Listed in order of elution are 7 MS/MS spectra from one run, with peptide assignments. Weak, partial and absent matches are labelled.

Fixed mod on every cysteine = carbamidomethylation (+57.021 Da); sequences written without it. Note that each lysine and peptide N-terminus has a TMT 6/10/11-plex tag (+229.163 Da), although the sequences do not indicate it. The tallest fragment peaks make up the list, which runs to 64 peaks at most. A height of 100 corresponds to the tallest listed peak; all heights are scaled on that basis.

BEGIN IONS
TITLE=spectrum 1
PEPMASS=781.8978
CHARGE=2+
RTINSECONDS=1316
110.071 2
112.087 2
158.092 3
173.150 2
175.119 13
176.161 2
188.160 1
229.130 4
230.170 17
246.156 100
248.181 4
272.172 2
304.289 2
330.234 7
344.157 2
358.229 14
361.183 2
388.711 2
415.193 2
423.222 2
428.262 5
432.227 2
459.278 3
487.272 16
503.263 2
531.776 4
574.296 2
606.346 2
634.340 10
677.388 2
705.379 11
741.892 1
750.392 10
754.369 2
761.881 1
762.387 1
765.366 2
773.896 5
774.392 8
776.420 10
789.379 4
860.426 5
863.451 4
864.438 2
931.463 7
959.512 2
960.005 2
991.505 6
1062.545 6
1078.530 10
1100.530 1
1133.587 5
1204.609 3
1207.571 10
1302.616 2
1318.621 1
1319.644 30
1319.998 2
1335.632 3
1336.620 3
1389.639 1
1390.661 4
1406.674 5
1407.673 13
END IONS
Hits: no confident match
Neutral mass: 1561.781 Da

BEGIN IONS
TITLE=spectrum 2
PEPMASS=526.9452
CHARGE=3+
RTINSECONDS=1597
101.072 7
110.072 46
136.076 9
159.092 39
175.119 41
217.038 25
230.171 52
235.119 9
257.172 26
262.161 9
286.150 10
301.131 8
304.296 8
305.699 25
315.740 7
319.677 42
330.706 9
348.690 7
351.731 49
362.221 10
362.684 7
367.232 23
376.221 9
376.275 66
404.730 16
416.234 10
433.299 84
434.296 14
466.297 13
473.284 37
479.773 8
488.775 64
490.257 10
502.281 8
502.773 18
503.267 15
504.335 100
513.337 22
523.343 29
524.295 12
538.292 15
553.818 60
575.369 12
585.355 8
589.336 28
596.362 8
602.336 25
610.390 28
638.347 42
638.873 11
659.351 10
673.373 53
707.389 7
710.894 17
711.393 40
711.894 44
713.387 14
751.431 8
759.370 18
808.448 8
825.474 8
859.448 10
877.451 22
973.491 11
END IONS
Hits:
  EMPHMQYGK (confidence 0.55)
Neutral mass: 1577.814 Da
Annotated peaks:
y1	376.275
y2	433.299
y3	596.362
b2	490.257
b4^2	362.684
y4-17	707.389
imm(Q)	101.072
imm(H)	110.072
imm(Y)	136.076
cleaved tag	230.171

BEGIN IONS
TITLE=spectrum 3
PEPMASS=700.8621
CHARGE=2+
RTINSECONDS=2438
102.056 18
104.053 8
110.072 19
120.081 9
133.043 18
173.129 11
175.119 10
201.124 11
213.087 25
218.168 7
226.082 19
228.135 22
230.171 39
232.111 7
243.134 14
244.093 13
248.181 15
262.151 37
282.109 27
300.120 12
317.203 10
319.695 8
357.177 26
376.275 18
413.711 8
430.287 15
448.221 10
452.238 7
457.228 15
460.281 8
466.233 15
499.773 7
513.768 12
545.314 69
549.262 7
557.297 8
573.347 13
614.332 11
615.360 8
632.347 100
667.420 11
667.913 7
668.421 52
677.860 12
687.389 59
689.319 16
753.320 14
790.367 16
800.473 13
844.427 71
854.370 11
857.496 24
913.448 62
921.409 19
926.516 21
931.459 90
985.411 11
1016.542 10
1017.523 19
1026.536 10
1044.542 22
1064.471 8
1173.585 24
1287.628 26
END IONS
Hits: unidentified
Neutral mass: 1399.710 Da
Several fragments fit a peptide of similar m/z: ITENIGCVMTGM[+15.9949]TADSR, 3+, precursor 701.00. Ions: y1 175.119, y2 262.151, y5 549.262, b3 573.347, b4 687.389, y7 753.320, b5 800.473, y8 854.370, b6 857.496, y9 985.411, b7 1017.523

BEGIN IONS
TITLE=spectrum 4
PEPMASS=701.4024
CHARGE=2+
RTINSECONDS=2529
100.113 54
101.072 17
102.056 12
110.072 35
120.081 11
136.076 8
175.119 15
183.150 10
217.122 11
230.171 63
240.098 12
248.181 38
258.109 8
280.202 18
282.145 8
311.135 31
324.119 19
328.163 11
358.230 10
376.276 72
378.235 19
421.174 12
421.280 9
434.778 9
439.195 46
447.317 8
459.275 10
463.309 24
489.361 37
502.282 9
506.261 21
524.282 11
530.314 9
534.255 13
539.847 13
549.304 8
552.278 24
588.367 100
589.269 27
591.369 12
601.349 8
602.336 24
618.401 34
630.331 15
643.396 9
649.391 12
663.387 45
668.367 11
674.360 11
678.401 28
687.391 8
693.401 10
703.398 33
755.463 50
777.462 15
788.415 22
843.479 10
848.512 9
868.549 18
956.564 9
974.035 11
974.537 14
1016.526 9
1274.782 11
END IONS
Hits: no peptide assigned
Neutral mass: 1400.790 Da

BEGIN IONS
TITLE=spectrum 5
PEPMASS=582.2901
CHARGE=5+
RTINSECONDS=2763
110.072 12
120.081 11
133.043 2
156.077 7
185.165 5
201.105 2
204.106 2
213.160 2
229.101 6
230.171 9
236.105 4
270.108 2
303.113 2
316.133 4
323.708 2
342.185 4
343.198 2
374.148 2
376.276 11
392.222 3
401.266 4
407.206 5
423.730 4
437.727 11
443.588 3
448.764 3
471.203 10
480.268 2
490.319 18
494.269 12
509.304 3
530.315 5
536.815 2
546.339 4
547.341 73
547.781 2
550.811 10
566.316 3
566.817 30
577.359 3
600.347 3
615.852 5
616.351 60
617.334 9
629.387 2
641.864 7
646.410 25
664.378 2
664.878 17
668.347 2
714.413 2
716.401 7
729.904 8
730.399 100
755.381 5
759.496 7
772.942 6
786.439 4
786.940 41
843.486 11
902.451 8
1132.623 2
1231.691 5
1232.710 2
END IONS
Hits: no confident match
Neutral mass: 2906.414 Da

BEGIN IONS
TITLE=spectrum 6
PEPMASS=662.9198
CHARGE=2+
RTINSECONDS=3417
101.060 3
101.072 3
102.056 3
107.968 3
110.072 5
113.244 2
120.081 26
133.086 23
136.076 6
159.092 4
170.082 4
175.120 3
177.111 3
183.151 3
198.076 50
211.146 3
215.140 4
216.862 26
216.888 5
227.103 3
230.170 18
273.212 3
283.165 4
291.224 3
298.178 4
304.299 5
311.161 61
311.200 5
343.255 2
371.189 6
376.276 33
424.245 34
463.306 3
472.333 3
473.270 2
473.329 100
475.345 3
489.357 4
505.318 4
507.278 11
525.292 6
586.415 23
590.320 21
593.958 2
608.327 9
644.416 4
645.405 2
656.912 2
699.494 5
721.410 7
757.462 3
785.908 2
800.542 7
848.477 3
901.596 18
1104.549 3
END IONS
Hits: no reliable match
Neutral mass: 1323.825 Da

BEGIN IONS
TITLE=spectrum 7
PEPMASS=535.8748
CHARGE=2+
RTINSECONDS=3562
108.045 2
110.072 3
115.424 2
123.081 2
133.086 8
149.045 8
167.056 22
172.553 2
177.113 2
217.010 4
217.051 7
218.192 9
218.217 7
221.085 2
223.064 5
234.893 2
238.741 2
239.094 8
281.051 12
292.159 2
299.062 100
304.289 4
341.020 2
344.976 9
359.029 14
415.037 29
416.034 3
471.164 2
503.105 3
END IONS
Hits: unassigned
Neutral mass: 1069.735 Da

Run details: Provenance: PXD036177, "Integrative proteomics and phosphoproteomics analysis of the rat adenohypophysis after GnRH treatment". Species sampled: Rattus norvegicus. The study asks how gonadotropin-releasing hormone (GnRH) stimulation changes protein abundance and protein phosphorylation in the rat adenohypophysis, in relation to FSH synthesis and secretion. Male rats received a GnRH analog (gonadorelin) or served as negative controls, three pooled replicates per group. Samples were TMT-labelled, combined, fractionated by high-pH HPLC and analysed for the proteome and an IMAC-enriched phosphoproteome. The protein sample was treated with trypsin for digestion. The peptide ions were fragmented by HCD; the mass spectrometer was Q Exactive HF.